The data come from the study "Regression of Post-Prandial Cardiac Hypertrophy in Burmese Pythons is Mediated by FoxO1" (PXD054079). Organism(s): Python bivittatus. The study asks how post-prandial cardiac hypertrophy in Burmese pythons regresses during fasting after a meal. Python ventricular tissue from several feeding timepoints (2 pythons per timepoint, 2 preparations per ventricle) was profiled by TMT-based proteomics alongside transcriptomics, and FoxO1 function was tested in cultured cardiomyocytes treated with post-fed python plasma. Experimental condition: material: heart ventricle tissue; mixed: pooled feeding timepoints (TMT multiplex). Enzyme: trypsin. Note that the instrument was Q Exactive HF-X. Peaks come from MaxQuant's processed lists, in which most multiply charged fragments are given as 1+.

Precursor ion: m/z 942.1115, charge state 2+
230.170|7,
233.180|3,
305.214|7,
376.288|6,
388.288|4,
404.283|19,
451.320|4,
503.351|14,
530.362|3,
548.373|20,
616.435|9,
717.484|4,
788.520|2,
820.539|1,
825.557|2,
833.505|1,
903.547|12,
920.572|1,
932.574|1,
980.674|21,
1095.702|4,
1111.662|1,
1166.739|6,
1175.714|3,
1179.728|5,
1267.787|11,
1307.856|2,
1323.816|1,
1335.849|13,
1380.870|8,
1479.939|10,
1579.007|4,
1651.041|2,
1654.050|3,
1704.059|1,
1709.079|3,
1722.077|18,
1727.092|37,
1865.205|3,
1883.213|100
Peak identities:
cleaved tag 305.214
a1 376.288
b1 404.283
y1 451.320
b2 503.351
y2-H2O 530.362
y2 548.373
b3 616.435
b4 717.484
b5 788.520
b6 903.547
y3 980.674
y4 1095.702
y5 1166.739
y6 1267.787
a7 1307.856
b7 1335.849
y7 1380.870
y8 1479.939
precursor 1883.213
Proposed sequence: (+304.21)-VVITADK(+304.21)PK(+304.21)
P(correct): 99%
Modified residues: a TMTpro tag on the N-terminus, a TMTpro tag on K7 and a TMTpro tag on K9
Elemental formula: C68[13C]21H154N14[15N]6O22
Precursor error: +0.6 ppm
Intensity explained: 73%
Protein: Titin (TTN, A0A9F5I8Y1)
Position in protein: 619-627
Organism: Python bivittatus
Measured neutral mass: 1882.208 Da
Order not shown by the fragments: none